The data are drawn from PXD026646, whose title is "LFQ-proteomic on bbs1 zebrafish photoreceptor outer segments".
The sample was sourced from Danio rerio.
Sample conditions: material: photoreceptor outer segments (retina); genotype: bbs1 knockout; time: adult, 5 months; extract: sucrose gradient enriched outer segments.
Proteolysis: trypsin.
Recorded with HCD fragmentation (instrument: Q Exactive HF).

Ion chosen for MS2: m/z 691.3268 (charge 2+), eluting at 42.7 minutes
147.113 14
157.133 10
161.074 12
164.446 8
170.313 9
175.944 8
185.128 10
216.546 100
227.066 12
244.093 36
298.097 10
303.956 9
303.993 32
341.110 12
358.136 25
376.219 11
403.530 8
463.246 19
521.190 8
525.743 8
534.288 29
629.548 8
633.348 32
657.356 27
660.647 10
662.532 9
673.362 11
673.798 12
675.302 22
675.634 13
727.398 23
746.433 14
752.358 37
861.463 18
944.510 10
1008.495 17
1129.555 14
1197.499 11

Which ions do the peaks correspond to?
147.113 y(1), 161.074 a(2), 376.219 y(4), 463.246 y(5), 521.190 b(6), 534.288 y(6), 633.348 y(7), 746.433 y(8), 861.463 y(9), 1008.495 y(10)

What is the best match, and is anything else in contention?
GMGGAM[Oxidation]DLVASAGTK
Chance of being right: 0.98